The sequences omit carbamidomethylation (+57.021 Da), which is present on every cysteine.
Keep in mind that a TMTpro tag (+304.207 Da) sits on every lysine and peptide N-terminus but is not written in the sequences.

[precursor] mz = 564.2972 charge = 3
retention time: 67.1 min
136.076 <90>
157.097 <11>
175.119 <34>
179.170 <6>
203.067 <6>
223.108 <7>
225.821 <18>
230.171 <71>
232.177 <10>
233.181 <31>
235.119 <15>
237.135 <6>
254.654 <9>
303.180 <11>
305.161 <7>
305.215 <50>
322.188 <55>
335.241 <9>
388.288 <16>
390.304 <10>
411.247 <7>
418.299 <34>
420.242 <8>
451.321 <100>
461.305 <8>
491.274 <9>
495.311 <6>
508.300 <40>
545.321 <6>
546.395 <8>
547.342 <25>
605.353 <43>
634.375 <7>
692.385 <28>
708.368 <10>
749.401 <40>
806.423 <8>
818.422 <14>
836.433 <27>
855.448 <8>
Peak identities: y1 +R 175.119, y3 +HV 411.247, y4 +P 508.300, y4++ 254.654, y5 +P 605.353, y5++ 303.180, y6 +S 692.385, y7 +Y 855.448, b1 +L 418.299, b2 +E 547.342, b3 +S 634.375, b4 +D 749.401, b5 +S 836.433, y4-NH3 491.274, b5-H2O 818.422, a1 390.304, SD internal 203.067, PH internal 235.119, HV internal 237.135, imm Y 136.076, cleaved tag 305.215
Putative IDs:
1. LESDSYSPPHVR - 99%
Formula: C68[13C]7H116N18[15N]2O24 | Explained intensity: 56% | Cleavages seen: 10 of 11 | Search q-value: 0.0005 | Measured neutral mass: 1689.870 Da | Order taken from the database: H10-V11

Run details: Source species: Rattus norvegicus. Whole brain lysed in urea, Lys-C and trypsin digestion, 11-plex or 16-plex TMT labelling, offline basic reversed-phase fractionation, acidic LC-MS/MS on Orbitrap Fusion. Recorded for this sample: material: whole brain. Proteins were cut into peptides with trypsin. Instrument: Orbitrap Fusion; fragmentation: HCD.